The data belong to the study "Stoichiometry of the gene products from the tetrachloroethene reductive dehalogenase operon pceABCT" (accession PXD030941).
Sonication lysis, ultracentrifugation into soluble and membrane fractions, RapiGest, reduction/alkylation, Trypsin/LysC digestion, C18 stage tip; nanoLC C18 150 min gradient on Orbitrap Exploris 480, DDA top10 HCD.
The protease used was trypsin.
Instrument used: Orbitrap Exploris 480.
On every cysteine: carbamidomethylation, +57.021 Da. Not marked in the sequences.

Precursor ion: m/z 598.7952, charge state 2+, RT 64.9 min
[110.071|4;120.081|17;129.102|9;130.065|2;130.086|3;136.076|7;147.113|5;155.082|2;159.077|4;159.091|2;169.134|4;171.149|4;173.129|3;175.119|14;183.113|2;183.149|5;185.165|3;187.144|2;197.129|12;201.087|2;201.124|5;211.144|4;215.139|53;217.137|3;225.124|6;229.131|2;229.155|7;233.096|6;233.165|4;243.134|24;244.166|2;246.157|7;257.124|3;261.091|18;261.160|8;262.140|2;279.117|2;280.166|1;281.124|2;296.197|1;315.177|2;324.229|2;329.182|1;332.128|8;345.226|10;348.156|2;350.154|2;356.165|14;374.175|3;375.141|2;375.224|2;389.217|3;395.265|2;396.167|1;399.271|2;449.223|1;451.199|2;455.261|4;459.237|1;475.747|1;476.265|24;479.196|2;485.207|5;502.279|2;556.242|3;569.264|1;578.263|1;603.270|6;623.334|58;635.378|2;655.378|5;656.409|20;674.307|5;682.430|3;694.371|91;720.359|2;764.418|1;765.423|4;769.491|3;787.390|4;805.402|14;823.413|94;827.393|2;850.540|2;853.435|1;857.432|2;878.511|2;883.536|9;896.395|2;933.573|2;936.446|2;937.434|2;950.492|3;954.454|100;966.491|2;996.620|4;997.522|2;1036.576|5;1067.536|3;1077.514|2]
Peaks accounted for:
120.08: immonium F
175.12: y1
201.09: EA internal
215.14: a2
225.12: b2-H2O
229.13: y2-NH3
233.10: ME-CO internal
243.13: b2
246.16: y2
261.09: ME internal
279.12: FM internal
332.13: MEA internal
345.23: y3
348.16: EAF internal
350.15: AFM internal
356.17: b3-H2O
374.18: b3
449.22: AFMV internal
459.24: y4-NH3
476.27: y4
479.20: MEAF internal
485.21: b4-H2O
556.24: b5-H2O
623.33: y5
694.37: y6
805.40: y7-H2O
823.41: y7
936.45: y8-H2O
937.43: y8-NH3
954.45: y8
1067.54: y9
Likeliest peptide: ELMEAFMVAR - very high, 99%
PTMs: none | Calculated monoisotopic mass: 1195.5730 Da | Bonds covered: 9 of 9 | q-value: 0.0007 | Order not shown by the fragments: none